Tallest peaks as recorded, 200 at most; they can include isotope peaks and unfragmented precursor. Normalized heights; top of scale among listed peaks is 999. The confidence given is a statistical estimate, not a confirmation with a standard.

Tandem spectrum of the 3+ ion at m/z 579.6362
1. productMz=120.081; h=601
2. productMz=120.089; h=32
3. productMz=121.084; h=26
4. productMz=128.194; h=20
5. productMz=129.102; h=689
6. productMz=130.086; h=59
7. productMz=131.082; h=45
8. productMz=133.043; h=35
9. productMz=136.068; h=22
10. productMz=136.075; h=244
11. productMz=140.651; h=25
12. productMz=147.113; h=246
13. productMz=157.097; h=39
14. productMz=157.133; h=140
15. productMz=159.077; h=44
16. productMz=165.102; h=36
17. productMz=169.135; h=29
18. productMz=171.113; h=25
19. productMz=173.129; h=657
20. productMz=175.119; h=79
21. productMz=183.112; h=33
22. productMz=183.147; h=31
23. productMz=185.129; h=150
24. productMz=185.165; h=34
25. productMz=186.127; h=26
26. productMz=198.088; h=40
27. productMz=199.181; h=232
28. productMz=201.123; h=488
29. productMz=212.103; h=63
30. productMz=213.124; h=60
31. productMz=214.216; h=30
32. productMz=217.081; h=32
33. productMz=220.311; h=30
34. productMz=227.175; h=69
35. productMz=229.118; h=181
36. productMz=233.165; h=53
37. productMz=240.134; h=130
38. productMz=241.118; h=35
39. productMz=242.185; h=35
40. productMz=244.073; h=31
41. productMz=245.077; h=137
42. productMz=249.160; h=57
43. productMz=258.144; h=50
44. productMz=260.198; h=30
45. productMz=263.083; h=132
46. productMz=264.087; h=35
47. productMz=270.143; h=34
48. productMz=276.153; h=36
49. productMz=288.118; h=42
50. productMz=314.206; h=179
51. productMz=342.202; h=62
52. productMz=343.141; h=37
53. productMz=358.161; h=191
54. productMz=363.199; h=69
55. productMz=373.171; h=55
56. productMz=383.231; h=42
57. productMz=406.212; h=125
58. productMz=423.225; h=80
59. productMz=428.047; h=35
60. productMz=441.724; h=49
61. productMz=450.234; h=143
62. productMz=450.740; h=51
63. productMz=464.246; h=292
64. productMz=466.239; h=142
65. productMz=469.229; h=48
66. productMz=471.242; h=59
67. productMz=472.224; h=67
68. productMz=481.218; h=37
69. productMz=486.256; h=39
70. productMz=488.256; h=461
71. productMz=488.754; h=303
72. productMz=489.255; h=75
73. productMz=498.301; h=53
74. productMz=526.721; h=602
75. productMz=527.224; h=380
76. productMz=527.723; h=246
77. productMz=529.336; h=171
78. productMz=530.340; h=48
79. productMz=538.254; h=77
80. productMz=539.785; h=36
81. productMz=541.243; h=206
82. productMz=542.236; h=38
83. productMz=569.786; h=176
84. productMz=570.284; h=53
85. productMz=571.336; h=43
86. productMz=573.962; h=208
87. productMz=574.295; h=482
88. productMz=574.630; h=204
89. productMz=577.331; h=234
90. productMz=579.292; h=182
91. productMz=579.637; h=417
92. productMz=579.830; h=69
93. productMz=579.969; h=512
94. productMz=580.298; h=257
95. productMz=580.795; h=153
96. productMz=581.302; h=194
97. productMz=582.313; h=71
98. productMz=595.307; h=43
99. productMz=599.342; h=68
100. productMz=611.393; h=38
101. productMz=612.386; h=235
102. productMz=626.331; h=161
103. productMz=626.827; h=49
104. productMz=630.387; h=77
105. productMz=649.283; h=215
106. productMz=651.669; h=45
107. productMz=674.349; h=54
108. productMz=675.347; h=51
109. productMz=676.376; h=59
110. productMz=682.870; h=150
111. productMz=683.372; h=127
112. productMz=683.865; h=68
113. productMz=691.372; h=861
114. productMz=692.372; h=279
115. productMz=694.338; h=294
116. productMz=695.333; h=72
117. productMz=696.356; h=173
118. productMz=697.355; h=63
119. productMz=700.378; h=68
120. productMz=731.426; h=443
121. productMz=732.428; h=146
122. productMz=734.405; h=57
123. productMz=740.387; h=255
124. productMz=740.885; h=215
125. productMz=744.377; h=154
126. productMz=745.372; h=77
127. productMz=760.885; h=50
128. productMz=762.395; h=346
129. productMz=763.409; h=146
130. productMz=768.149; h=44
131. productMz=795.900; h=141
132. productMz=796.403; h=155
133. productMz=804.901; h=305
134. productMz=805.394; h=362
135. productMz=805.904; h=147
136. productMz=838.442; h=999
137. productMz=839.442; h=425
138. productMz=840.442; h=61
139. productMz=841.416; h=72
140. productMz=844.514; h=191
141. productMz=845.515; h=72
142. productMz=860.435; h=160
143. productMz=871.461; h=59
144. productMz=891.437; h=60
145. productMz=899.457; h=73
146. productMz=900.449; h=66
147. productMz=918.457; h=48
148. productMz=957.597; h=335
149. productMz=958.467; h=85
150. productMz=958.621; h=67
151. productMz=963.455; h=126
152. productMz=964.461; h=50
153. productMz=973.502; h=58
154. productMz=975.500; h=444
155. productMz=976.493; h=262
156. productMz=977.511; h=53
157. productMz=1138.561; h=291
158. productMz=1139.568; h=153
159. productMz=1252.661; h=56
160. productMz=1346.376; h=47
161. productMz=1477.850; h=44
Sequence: KEDILYHFNLTTSR (confidence 99%)
Mods: none | Monoisotopic mass: 1735.8893 Da | Precursor error: -1.5 ppm | Share of listed intensity explained: 50% | Bond coverage: 12 of 13 | From protein: Uridine phosphorylase 1 (UPP1, Q16831) | Protein positions: 30-43 | Observed mass: 1735.887 Da | Residues the ladder does not order: T12-S13
What each peak is:
175.119: y1
363.199: y3
464.246: y4
577.331: y5
691.372: y6
838.442: y7
975.500: y8
488.256: y8(2+)
1138.561: y9
569.786: y9(2+)
626.331: y10(2+)
682.870: y11(2+)
740.387: y12(2+)
804.901: y13(2+)
258.144: b2
373.171: b3
486.256: b4
599.342: b5
762.395: b6
899.457: b7
450.234: b7(2+)
674.349: y6-NH3
958.467: y8-NH3
795.900: y13-H2O(2+)
240.134: b2-H2O
241.118: b2-NH3
469.229: b4-NH3
582.313: b5-NH3
441.724: b7-NH3(2+)
734.405: a6
573.962: p-NH3(3+)
579.637: p(3+)
199.181: internal IL-CO
201.123: internal DI-CO
217.081: internal ED-CO
227.175: internal IL
229.118: internal DI
245.077: internal ED
342.202: internal DIL
358.161: internal EDI
471.242: internal EDIL
120.081: immonium F
136.075: immonium Y
121.084: immonium F M+1
488.754: y8(2+) M+1
489.255: y8(2+) M+2
570.284: y9(2+) M+1
579.969: p(3+) M+1
580.298: p(3+) M+2
626.827: y10(2+) M+1
683.372: y11(2+) M+1
692.372: y6 M+1
740.885: y12(2+) M+1
796.403: y13-H2O(2+) M+1
839.442: y7 M+1
840.442: y7 M+2
1139.568: y9 M+1

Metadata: Sample origin: Homo sapiens. Sample details: run type: fraction series; strain: Hep3B; material: cells; health: hepatocellular carcinoma; method: Q Exactive, data-dependent LC-MS/MS; fraction: fraction 12. The method of fragmentation was HCD.